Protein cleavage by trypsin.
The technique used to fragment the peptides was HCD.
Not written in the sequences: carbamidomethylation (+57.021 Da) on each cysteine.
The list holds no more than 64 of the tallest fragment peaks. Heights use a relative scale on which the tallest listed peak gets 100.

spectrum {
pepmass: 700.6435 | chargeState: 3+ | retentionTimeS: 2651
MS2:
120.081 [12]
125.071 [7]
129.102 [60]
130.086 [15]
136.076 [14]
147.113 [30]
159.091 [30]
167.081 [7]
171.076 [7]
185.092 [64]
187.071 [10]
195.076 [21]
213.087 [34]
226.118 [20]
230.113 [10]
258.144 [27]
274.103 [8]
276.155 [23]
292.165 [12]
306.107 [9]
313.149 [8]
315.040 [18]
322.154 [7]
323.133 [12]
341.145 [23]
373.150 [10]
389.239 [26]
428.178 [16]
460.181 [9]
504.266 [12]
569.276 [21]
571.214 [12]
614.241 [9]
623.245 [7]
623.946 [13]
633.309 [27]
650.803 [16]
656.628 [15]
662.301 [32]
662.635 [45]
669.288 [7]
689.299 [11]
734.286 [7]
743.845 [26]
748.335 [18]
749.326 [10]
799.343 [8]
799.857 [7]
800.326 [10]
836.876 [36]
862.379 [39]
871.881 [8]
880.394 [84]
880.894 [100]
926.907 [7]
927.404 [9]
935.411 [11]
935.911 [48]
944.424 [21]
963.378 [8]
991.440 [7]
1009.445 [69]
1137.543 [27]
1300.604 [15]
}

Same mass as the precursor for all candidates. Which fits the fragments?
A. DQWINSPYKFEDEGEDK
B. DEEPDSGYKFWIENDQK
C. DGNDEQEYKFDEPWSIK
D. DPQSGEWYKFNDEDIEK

Chosen: D (DPQSGEWYKFNDEDIEK).

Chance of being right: 99%
Interpreted peaks:
mz,ion
880.894,y14++ 13C
880.394,y14++
1009.445,y8
185.092,a2
129.102,y1-H2O
935.911,y15-NH3++
662.635,y16+++ 13C
862.379,y7
836.876,y13++
213.087,b2
662.301,y16+++
159.091,Imm-W
147.113,y1
1137.543,y9
258.144,y2-H2O
633.309,y5
389.239,y3
743.845,y11++
341.145,b3
276.155,y2
944.424,y15++
195.076,b2-H2O
569.276,y9++
226.118,PQ internal
748.335,y6
650.803,y10++
428.178,b4
1300.604,y10
130.086,y1-NH3
136.076,Imm-Y
120.081,Imm-F
504.266,y4
323.133,b3-H2O
292.165,YK internal
935.411,y15-H2O++
373.150,GEW internal
800.326,b7
187.071,GE internal
614.241,b6
460.181,SGEW internal
313.149,a3
274.103,SGE internal
871.881,y14-NH3++
963.378,b8
799.857,y12-NH3++
991.440,y8-H2O